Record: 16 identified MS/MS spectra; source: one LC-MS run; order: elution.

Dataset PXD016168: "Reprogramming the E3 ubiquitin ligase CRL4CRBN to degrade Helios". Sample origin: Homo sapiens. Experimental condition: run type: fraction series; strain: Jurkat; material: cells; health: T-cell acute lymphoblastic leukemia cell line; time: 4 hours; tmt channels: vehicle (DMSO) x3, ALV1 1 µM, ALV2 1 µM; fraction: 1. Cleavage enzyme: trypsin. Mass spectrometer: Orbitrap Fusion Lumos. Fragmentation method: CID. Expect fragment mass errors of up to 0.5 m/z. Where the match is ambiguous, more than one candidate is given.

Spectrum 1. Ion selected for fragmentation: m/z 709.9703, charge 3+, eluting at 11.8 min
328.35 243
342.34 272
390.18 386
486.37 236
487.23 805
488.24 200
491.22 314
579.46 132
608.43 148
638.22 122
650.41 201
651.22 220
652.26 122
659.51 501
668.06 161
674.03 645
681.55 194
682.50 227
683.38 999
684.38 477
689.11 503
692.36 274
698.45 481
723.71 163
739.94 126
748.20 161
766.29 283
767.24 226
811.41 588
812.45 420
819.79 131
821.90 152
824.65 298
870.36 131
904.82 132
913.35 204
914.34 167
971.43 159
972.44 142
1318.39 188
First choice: (+229.16)-EQPVQC(+57.02)DEM(+15.99)DC(+57.02)TSQR
Match confidence: 0.99
Alternatives: none close
Elemental formula: C79[13C]4H135N24[15N]O34S3; Calculated mass: 2126.8870 Da; Matched intensity: 58%; Organism: Homo sapiens; Stretches of unproven order: E1-Q2, P3-V4, D7-E8, S13-R15
Matched peaks: 390.18 [y3 +SQR], 491.22 [y4 +T], 651.22 [y5 +C(+57.02)], 766.29 [y6 +D], 913.35 [y7 +M(+15.99)], 579.46 [y9(2+) +DE], 659.51 [y10(2+) +C(+57.02)], 723.71 [y11(2+) +Q], 487.23 [b2 +(+229.16)-EQ], 683.38 [b4 +PV], 342.34 [b4(2+)], 811.41 [b5 +Q], 971.43 [b6 +C(+57.02)], 486.37 [b6(2+)], 608.43 [b8(2+) +DE], 819.79 [b11(2+) +M(+15.99)DC(+57.02)], 748.20 [y6-H2O], 650.41 [y10-H2O(2+)], 488.24 [b2 isotope], 652.26 [y5 isotope], 684.38 [b4 isotope]

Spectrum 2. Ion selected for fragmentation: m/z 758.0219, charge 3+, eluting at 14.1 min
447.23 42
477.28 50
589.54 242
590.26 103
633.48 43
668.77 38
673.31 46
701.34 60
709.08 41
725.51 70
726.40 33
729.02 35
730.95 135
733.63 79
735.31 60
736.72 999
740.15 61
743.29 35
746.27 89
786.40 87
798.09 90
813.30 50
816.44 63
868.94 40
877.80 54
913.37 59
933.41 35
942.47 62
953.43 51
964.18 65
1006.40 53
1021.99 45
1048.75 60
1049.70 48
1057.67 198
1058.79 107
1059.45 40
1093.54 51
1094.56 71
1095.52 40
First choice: (+229.16)-EAENLM(+15.99)QEEHDNQANVR
Match confidence: 0.99
Alternatives: none close
Elemental formula: C88[13C]4H147N28[15N]O36S; Calculated mass: 2271.0389 Da; Matched intensity: 12%; Organism: Homo sapiens; Stretches of unproven order: E1-N4, L5-M6, Q7-E9, N12-R17
Matched peaks: 701.34 [y6], 816.44 [y7 +D], 953.43 [y8 +H], 477.28 [y8(2+)], 673.31 [b4], 933.41 [b6 +LM(+15.99)], 729.02 [b10(2+)], 786.40 [b5 or b11(2+)]

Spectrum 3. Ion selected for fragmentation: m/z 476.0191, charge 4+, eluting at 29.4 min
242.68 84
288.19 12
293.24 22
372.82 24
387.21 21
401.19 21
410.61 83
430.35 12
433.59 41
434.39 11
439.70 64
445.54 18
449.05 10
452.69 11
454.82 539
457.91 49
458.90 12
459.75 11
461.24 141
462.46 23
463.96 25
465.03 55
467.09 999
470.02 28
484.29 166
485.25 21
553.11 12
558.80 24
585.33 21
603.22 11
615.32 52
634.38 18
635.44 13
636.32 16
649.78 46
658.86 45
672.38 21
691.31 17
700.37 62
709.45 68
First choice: (+229.16)-AGLQHHQDLSTPVLR
Match confidence: 0.90
Alternatives: none close
Elemental formula: C80[13C]4H138N25[15N]O24; Calculated mass: 1900.0482 Da; Matched intensity: 21%; Organism: Homo sapiens; Stretches of unproven order: A1-D8, V13-R15
Matched peaks: 387.21 [y3 +VLR], 484.29 [y4 +P], 242.68 [y4(2+)], 585.33 [y5 +T], 293.24 [y5(2+)], 672.38 [y6 +S], 558.80 [b8(2+)], 615.32 [b9(2+) +L], 410.61 [b9(3+)], 658.86 [b10(2+) +S], 709.45 [b11(2+) +T], 485.25 [y4 isotope]

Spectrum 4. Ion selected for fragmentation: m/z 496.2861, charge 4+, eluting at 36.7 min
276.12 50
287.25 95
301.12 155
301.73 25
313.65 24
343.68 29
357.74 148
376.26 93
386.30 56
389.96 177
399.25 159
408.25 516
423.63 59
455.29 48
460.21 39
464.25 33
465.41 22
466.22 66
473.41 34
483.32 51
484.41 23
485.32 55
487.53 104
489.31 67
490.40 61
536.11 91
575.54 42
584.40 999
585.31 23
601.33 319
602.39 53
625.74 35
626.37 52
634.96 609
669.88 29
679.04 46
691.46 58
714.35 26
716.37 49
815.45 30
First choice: (+229.16)-FSHITPSTQQHLK(+229.16)
Match confidence: 0.99
Alternatives: none close
Elemental formula: C84[13C]8H146N22[15N]2O24; Calculated mass: 1981.1151 Da; Matched intensity: 78%; Organism: Homo sapiens; Stretches of unproven order: F1-S2, P6-Q10
Matched peaks: 376.26 [y1 +K(+229.16)], 489.31 [y2 +L], 626.37 [y3 +H], 584.40 [y8(2+)], 389.96 [y8(3+)], 634.96 [y9(2+) +T], 691.46 [y10(2+) +I], 464.25 [b2 +(+229.16)-FS], 601.33 [b3 +H], 301.12 [b3(2+)], 714.35 [b4 +I], 815.45 [b5 +T], 408.25 [b5(2+)], 679.04 [b10(2+)], 399.25 [b5-H2O(2+)], 357.74 [b4(2+) or y7(3+)], 536.11 [y7(2+) or y12(3+)], 602.39 [b3 isotope]

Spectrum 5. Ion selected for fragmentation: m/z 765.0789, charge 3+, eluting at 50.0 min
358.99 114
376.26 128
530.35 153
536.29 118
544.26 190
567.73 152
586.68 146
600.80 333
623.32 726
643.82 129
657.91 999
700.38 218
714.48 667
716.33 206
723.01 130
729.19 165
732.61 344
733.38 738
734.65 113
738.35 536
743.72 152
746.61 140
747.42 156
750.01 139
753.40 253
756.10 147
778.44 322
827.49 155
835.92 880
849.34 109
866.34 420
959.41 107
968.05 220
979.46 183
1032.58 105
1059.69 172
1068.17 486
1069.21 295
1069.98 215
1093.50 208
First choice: (+229.16)-EK(+229.16)PNC(+57.02)LNLQDSC(+57.02)K(+229.16)
Match confidence: 0.99
Alternatives: none close
Elemental formula: C88[13C]12H168N23[15N]3O30S2; Calculated mass: 2292.2175 Da; Matched intensity: 56%; Organism: Homo sapiens; Stretches of unproven order: P3-C5
Matched peaks: 376.26 [y1 +K(+229.16)], 536.29 [y2 +C(+57.02)], 623.32 [y3 +S], 738.35 [y4 +D], 866.34 [y5 +Q], 979.46 [y6 +L], 1093.50 [y7 +N], 968.05 [y12(2+)], 716.33 [b2 +(+229.16)-EK(+229.16)], 544.26 [b5(2+) +PNC(+57.02)], 600.80 [b6(2+) +L], 657.91 [b7(2+) +N], 714.48 [b8(2+) +L], 778.44 [b9(2+) +Q], 835.92 [b10(2+) +D], 849.34 [y5-NH3]

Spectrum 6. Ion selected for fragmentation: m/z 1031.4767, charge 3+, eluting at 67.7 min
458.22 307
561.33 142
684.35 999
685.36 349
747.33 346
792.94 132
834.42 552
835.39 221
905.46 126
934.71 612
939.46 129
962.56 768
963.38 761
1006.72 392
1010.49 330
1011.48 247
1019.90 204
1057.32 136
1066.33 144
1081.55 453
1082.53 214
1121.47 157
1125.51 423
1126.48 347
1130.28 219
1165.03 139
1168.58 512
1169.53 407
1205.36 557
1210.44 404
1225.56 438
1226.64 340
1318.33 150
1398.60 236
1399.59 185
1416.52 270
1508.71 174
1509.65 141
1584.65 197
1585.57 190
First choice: (+229.16)-EVPEPGTAASGPGEGEGSEYGASGEDALSR
Match confidence: 0.99
Alternatives: none close
Elemental formula: C125[13C]4H199N34[15N]O53; Calculated mass: 3091.4057 Da; Matched intensity: 87%; Organism: Homo sapiens; Stretches of unproven order: E1-V2, P3-E4, P5-T7, P12-E14, G15-E16, G17-E19, G24-E25, D26-L28, S29-R30
Matched peaks: 561.33 [y5], 747.33 [y7 +GE], 834.42 [y8 +S], 905.46 [y9 +A], 962.56 [y10 +G], 1125.51 [y11 +Y], 1398.60 [y14 +GSE], 1584.65 [y16 +GE], 792.94 [y16(2+)], 934.71 [y19(2+) +PGE], 1006.72 [y21(2+) +SG], 1205.36 [y26(2+)], 1318.33 [y28(2+) +PE], 458.22 [b2 +(+229.16)-EV], 684.35 [b4 +PE], 939.46 [b7 +PGT], 1010.49 [b8 +A], 1081.55 [b9 +A], 1168.58 [b10 +S], 1225.56 [b11 +G], 1508.71 [b14 +PGE], 1066.33 [b20(2+)], 1130.28 [b22(2+) +GA], 1416.52 [b28(2+)], 1121.47 [b22-H2O(2+) or b22-NH3(2+)], 685.36 [b4 isotope], 835.39 [y8 isotope], 1011.48 [b8 isotope], 1082.53 [b9 isotope], 1126.48 [y11 isotope], 1169.53 [b10 isotope], 1226.64 [b11 isotope], 1399.59 [y14 isotope], 1509.65 [b14 isotope], 1585.57 [y16 isotope]

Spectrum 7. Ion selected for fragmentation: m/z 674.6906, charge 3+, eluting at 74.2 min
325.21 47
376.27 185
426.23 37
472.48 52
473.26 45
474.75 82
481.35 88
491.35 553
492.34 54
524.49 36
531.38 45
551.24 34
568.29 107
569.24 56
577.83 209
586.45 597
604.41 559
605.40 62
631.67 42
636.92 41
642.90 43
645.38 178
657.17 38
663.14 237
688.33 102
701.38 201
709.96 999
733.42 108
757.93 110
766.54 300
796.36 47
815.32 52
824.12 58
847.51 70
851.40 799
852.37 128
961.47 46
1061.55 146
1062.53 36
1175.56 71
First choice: (+229.16)-TGQGDYPLNNELDK(+229.16)
Match confidence: 0.99
Alternatives: none close
Elemental formula: C82[13C]8H142N20[15N]2O30; Calculated mass: 2021.0471 Da; Matched intensity: 79%; Organism: Homo sapiens; Stretches of unproven order: T1-D5
Matched peaks: 376.27 [y1 +K(+229.16)], 491.35 [y2 +D], 604.41 [y3 +L], 733.42 [y4 +E], 847.51 [y5 +N], 961.47 [y6 +N], 481.35 [y6(2+)], 586.45 [y8(2+) +PL], 688.33 [b5], 851.40 [b6 +Y], 426.23 [b6(2+)], 474.75 [b7(2+) +P], 1061.55 [b8 +L], 531.38 [b8(2+)], 1175.56 [b9 +N], 645.38 [b10(2+) +N], 709.96 [b11(2+) +E], 766.54 [b12(2+) +L], 824.12 [b13(2+) +D], 492.34 [y2 isotope], 605.40 [y3 isotope], 852.37 [b6 isotope], 1062.53 [b8 isotope]

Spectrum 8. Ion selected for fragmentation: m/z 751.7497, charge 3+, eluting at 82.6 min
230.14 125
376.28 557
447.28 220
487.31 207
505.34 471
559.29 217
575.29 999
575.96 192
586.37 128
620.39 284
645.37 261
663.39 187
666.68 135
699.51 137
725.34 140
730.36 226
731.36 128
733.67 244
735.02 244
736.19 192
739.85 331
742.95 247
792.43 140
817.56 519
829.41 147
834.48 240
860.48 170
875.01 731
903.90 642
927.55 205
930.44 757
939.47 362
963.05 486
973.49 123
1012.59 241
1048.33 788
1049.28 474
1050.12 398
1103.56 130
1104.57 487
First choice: (+229.16)-VASVFANADK(+229.16)GDDEK(+229.16)
Match confidence: 0.99
Alternatives: none close
Elemental formula: C90[13C]12H164N21[15N]3O32; Calculated mass: 2252.2257 Da; Matched intensity: 52%; Organism: Homo sapiens; Stretches of unproven order: F5-A6, N7-D9, G11-D12
Matched peaks: 376.28 [y1 +K(+229.16)], 505.34 [y2 +E], 620.39 [y3 +D], 792.43 [y5 +GD], 575.29 [y6(2+) +K(+229.16)], 725.34 [y9(2+) +NAD], 834.48 [y11(2+) +FA], 927.55 [y13(2+) +SV], 963.05 [y14(2+) +A], 487.31 [b3 +(+229.16)-VAS], 586.37 [b4 +V], 1104.57 [b9], 817.56 [b12(2+) +K(+229.16)GD], 875.01 [b13(2+) +D], 939.47 [b14(2+) +E], 930.44 [b14-H2O(2+)]

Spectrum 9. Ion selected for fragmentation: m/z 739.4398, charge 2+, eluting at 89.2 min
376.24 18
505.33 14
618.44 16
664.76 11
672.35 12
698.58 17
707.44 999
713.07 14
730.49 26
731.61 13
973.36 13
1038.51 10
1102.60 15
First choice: (+229.16)-EQM(+15.99)LLLEK(+229.16)
Match confidence: 0.90
Alternatives: none close
Elemental formula: C60[13C]8H118N12[15N]2O19S; Calculated mass: 1476.8627 Da; Matched intensity: 4%; Organism: Homo sapiens; Stretches of unproven order: E1-L5
Matched peaks: 376.24 [y1 +K(+229.16)], 505.33 [y2 +E], 618.44 [y3 +L]

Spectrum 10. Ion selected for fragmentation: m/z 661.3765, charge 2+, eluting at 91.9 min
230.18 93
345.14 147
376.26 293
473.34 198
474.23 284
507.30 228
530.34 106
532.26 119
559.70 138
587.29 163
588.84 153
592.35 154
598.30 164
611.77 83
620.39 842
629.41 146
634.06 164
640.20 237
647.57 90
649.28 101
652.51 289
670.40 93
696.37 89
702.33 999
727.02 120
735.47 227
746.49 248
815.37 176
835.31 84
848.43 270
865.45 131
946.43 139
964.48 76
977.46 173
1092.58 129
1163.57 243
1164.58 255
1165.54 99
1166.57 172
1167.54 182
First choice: (+229.16)-DELDIMK(+229.16)
Match confidence: 0.99
Alternatives: none close
Elemental formula: C52[13C]8H102N10[15N]2O18S; Calculated mass: 1320.7365 Da; Matched intensity: 52%; Organism: Homo sapiens; Stretches of unproven order: none
Matched peaks: 376.26 [y1 +K(+229.16)], 507.30 [y2 +M], 620.39 [y3 +I], 735.47 [y4 +D], 848.43 [y5 +L], 977.46 [y6 +E], 345.14 [b1 +(+229.16)-D], 474.23 [b2 +E], 587.29 [b3 +L], 702.33 [b4 +D], 815.37 [b5 +I], 946.43 [b6 +M], 652.51 [parent-H2O(2+)]

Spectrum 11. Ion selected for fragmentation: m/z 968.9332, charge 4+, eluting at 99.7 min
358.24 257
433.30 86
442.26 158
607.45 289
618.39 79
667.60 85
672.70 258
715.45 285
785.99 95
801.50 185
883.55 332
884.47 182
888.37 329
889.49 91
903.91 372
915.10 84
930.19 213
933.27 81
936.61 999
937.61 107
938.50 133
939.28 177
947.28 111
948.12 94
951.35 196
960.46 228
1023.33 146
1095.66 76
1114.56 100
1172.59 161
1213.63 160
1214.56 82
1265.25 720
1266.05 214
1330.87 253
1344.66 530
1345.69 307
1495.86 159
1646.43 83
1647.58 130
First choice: (+229.16)-EAELESPEVMPEEEDEDDEDGGEEAPAPGGAGK(+229.16)
Match confidence: 0.90
Alternatives: none close
Elemental formula: C154[13C]8H248N36[15N]2O69S; Calculated mass: 3871.6995 Da; Matched intensity: 66%; Organism: Homo sapiens; Stretches of unproven order: E1-E5, P7-E8, P11-E14, D15-A25, P26-A27, G29-A31, G32-K33
Matched peaks: 433.30 [y2 +GK(+229.16)], 618.39 [y5 +GGA], 715.45 [y6 +P], 883.55 [y8 +PA], 442.26 [y8(2+)], 1023.33 [y19(2+)], 1265.25 [y23(2+)], 801.50 [b5], 888.37 [b6 +S], 1114.56 [b8 +PE], 1213.63 [b9 +V], 1344.66 [b10 +M], 915.10 [b14(2+)], 1495.86 [b25(2+)], 936.61 [y9-H2O], 358.24 [y1-H2O or y6(2+)], 785.99 [y15(2+) or b12(2+)], 1330.87 [y24(2+) or b22(2+)], 884.47 [y8 isotope], 889.49 [b6 isotope], 937.61 [y9-H2O isotope], 1214.56 [b9 isotope], 1345.69 [b10 isotope]

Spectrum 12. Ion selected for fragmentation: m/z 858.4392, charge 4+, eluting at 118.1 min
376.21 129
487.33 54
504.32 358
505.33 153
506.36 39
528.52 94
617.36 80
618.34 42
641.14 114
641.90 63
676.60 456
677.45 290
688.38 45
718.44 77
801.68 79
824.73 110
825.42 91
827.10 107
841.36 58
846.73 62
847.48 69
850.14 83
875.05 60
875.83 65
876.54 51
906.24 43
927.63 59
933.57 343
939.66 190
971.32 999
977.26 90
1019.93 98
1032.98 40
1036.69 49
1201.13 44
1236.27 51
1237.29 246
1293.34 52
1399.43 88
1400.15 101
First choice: (+229.16)-IAHENTC(+57.02)PQAPQDGPPGAEEAALETLQK(+229.16)
Match confidence: 0.90
Alternatives: none close
Elemental formula: C141[13C]8H238N38[15N]2O50S; Calculated mass: 3429.7240 Da; Matched intensity: 33%; Organism: Homo sapiens; Stretches of unproven order: I1-C7, P8-Q9, P11-G14, P15-A22
Matched peaks: 376.21 [y1 +K(+229.16)], 504.32 [y2 +Q], 617.36 [y3 +L], 718.44 [y4 +T], 847.48 [y5 +E], 528.52 [b7(2+)], 641.14 [b9(2+) +PQ], 676.60 [b10(2+) +A], 875.05 [b14(2+)], 1236.27 [b22(2+)], 487.33 [y2-NH3], 505.33 [y2 isotope], 618.34 [y3 isotope]

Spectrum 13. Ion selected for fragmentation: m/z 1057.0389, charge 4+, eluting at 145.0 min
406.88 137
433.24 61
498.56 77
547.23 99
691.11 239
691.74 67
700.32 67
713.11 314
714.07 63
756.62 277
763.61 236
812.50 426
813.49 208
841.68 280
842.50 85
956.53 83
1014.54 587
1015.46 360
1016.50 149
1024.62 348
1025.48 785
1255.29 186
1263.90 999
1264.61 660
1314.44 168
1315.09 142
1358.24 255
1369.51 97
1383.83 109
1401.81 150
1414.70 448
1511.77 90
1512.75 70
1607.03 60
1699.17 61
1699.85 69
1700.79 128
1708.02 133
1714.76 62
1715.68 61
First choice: (+229.16)-TDTPPSSVPTSVISTPSTEEIQSETPGDAQGSPPELK(+229.16)
Match confidence: 0.90
Alternatives: none close
Elemental formula: C175[13C]8H296N42[15N]2O69; Calculated mass: 4224.1215 Da; Matched intensity: 51%; Organism: Homo sapiens; Stretches of unproven order: T1-T3, P4-V8, P9-V12, P16-E24, P26-Q30, G31-S32, P33-K37
Matched peaks: 812.50 [y5], 406.88 [y5(2+)], 956.53 [y7 +GS], 713.11 [y12(2+)], 763.61 [y13(2+) +T], 1263.90 [y22(2+)], 1314.44 [y23(2+) +T], 1414.70 [y25(2+) +IS], 547.23 [b3 +(+229.16)-TDT], 1014.54 [b8], 1511.77 [b13], 756.62 [b13(2+)], 1699.85 [b15 +ST], 813.49 [y5 isotope], 1015.46 [b8 isotope], 1512.75 [b13 isotope]

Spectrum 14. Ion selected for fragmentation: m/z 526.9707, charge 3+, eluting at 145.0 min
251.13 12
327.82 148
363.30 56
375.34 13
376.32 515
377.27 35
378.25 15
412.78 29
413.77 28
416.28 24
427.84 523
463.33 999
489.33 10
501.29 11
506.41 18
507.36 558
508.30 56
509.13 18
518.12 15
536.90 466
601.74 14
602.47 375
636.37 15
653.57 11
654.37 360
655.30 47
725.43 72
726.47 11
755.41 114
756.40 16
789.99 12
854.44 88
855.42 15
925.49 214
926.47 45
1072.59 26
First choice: (+229.16)-GEIPEVAFMK(+229.16)
Match confidence: 0.99
Alternatives: none close
Elemental formula: C67[13C]8H121N13[15N]2O19S; Calculated mass: 1577.8893 Da; Matched intensity: 96%; Organism: Homo sapiens; Stretches of unproven order: G1-E2, I3-E5
Matched peaks: 376.32 [y1 +K(+229.16)], 507.36 [y2 +M], 654.37 [y3 +F], 327.82 [y3(2+)], 725.43 [y4 +A], 363.30 [y4(2+)], 412.78 [y5(2+) +V], 416.28 [b2 +(+229.16)-GE], 755.41 [b5 +IPE], 854.44 [b6 +V], 427.84 [b6(2+)], 925.49 [b7 +A], 463.33 [b7(2+)], 1072.59 [b8 +F], 536.90 [b8(2+)], 602.47 [b9(2+) +M], 377.27 [y1 isotope], 508.30 [y2 isotope], 655.30 [y3 isotope], 726.47 [y4 isotope], 756.40 [b5 isotope], 855.42 [b6 isotope], 926.47 [b7 isotope]

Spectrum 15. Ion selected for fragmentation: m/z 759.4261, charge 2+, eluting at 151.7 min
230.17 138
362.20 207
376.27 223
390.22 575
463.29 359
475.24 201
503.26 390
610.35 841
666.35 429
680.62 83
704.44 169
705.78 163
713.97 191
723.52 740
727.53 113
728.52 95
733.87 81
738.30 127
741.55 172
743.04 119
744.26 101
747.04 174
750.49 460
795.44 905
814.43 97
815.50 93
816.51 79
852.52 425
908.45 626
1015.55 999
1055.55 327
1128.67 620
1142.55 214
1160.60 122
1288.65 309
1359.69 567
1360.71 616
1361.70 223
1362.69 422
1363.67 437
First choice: (+229.16)-C(+57.02)IYEIFSK(+229.16)
Match confidence: 0.99
Alternatives: none close
Elemental formula: C65[13C]8H114N12[15N]2O18S; Calculated mass: 1516.8365 Da; Matched intensity: 65%; Organism: Homo sapiens; Stretches of unproven order: none
Matched peaks: 376.27 [y1 +K(+229.16)], 463.29 [y2 +S], 610.35 [y3 +F], 723.52 [y4 +I], 852.52 [y5 +E], 1015.55 [y6 +Y], 1128.67 [y7 +I], 390.22 [b1 +(+229.16)-C(+57.02)], 503.26 [b2 +I], 666.35 [b3 +Y], 795.44 [b4 +E], 908.45 [b5 +I], 1055.55 [b6 +F], 1142.55 [b7 +S], 362.20 [a1], 475.24 [a2], 750.49 [parent-H2O(2+)]

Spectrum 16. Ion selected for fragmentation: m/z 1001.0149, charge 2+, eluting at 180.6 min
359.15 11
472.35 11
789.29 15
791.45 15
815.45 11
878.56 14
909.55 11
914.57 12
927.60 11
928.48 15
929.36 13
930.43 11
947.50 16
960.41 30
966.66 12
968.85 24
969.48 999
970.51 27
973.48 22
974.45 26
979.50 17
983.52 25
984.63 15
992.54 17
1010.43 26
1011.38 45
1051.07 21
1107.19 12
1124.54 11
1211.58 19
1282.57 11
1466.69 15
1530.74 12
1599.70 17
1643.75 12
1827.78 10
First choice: (+229.16)-ELTM(+15.99)ASLPFTFDVER
Match confidence: 0.90
Alternatives: none close
Elemental formula: C87[13C]4H142N19[15N]O28S; Calculated mass: 2000.0128 Da; Matched intensity: 5%; Organism: Homo sapiens; Stretches of unproven order: E1-L7, P8-R15
Matched peaks: 1010.43 [y8], 973.48 [b7-H2O], 974.45 [b7-NH3]